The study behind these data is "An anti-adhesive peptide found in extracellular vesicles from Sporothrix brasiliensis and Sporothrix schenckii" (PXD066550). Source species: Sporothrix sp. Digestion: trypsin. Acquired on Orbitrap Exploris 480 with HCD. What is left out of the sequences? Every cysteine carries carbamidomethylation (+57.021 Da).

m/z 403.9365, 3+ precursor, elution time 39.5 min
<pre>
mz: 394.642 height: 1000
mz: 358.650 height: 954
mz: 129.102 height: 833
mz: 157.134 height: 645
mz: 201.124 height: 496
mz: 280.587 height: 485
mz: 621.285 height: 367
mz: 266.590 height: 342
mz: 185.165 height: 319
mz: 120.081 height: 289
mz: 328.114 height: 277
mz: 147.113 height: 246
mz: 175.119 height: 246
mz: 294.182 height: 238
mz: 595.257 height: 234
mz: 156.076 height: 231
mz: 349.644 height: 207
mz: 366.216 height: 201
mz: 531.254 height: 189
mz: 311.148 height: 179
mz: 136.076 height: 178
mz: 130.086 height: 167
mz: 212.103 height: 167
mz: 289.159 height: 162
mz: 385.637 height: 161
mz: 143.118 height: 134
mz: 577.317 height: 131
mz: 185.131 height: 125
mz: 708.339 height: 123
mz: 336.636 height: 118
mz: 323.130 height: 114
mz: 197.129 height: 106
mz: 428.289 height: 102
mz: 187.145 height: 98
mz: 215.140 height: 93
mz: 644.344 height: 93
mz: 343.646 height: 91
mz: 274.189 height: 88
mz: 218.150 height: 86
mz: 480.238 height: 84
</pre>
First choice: LKELGLKPLAK [90%]
Modifications: none; Elemental formula: C57H104N14O14; Calculated monoisotopic mass: 1208.7856 Da; Precursor error: +1.7 ppm; Bond coverage: 3 of 10; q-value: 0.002; Neutral mass: 1208.788 Da; Stretches of unproven order: L1-K7, P8-L9
Peak labels:
<pre>
mz: 394.642 height: 1000 annotation: ?
mz: 358.650 height: 954 annotation: ?
mz: 129.102 height: 833 annotation: y1-H2O
mz: 157.134 height: 645 annotation: ?
mz: 201.124 height: 496 annotation: y2-NH3
mz: 280.587 height: 485 annotation: ?
mz: 621.285 height: 367 annotation: ?
mz: 266.590 height: 342 annotation: ?
mz: 185.165 height: 319 annotation: ?
mz: 120.081 height: 289 annotation: ?
mz: 328.114 height: 277 annotation: ?
mz: 147.113 height: 246 annotation: y1
mz: 175.119 height: 246 annotation: ?
mz: 294.182 height: 238 annotation: ?
mz: 595.257 height: 234 annotation: ?
mz: 156.076 height: 231 annotation: ?
mz: 349.644 height: 207 annotation: ?
mz: 366.216 height: 201 annotation: ?
mz: 531.254 height: 189 annotation: ?
mz: 311.148 height: 179 annotation: ?
mz: 136.076 height: 178 annotation: ?
mz: 130.086 height: 167 annotation: y1-NH3
mz: 212.103 height: 167 annotation: ?
mz: 289.159 height: 162 annotation: ?
mz: 385.637 height: 161 annotation: ?
mz: 143.118 height: 134 annotation: ?
mz: 577.317 height: 131 annotation: ?
mz: 185.131 height: 125 annotation: ?
mz: 708.339 height: 123 annotation: ?
mz: 336.636 height: 118 annotation: ?
mz: 323.130 height: 114 annotation: ?
mz: 197.129 height: 106 annotation: ?
mz: 428.289 height: 102 annotation: y4
mz: 187.145 height: 98 annotation: ?
mz: 215.140 height: 93 annotation: ?
mz: 644.344 height: 93 annotation: ?
mz: 343.646 height: 91 annotation: ?
mz: 274.189 height: 88 annotation: ?
mz: 218.150 height: 86 annotation: y2
mz: 480.238 height: 84 annotation: ?
</pre>